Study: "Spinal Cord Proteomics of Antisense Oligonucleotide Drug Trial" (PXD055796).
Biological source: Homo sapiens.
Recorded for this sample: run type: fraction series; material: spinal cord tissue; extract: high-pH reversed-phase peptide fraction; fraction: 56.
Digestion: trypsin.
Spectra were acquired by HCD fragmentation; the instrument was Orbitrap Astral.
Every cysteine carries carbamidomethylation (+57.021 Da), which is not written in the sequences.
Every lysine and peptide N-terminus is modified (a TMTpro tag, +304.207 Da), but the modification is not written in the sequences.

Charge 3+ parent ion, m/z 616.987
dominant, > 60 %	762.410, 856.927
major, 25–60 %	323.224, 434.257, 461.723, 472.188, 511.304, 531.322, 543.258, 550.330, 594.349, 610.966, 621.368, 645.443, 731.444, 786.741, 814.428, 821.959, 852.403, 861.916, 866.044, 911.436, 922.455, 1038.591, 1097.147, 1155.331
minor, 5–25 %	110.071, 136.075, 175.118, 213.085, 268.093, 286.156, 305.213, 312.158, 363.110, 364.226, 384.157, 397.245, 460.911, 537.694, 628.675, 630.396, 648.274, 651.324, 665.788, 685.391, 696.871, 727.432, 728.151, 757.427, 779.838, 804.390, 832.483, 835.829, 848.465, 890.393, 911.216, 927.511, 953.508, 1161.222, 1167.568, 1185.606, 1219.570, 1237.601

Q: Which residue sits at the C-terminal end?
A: Arginine (R).

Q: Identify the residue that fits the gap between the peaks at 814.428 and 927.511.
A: Delta = 113.083; match: leucine or isoleucine (L/I) (residue mass 113.084).

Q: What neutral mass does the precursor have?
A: The m/z less the proton mass (1.00728), all multiplied by 3, is 1847.939 Da.

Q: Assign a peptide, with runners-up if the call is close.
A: EPPGELCPDVLYR, 0.99

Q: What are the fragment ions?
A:
175.118: y1
550.330: y4
762.410: y6
922.455: y7
461.723: y7++
434.257: b1
685.391: b4
814.428: b5
927.511: b6
651.324: y11-NH3++
312.158: int. PDV
472.188: int. CPDV
136.075: Imm-Y
305.213: cleaved tag

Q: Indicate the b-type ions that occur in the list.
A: b1, b4, b5 and b6.

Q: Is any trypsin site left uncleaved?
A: It has none.